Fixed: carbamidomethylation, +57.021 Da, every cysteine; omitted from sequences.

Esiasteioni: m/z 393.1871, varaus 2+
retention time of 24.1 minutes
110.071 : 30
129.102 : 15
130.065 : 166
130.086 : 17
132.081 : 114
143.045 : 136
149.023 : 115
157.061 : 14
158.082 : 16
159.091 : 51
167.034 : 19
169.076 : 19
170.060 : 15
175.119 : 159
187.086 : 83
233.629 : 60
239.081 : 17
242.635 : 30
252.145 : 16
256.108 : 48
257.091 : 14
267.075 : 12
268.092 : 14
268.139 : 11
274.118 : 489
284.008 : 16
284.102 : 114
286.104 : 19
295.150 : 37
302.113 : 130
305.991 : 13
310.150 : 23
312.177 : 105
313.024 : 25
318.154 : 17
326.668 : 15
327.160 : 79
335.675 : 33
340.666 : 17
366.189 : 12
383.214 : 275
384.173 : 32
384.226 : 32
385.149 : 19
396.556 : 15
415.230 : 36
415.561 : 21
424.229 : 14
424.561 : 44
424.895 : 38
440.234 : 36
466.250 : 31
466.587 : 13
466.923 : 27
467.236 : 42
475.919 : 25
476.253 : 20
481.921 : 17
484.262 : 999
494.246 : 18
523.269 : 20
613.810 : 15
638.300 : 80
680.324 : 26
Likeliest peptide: DWTAHR - very strong
Modifications: none | Bond coverage: 5 of 5 | Neutral mass: 784.360 Da
Peaks accounted for: 484.262 y4; 274.118 a2; 383.214 y3; 175.119 y1; 302.113 b2; 284.102 b2-H2O; 312.177 y2; 327.160 y5-NH3(2+); 233.629 y4-H2O(2+); 159.091 imm W; 467.236 y4-NH3; 295.150 y2-NH3; 335.675 y5(2+); 466.250 y4-H2O; 110.071 imm H; 242.635 y4(2+); 310.150 internal TAH; 385.149 b3-H2O; 326.668 y5-H2O(2+); 366.189 y3-NH3

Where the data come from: Organism of origin: Homo sapiens. Digest: trypsin. Fragmentation was done with HCD.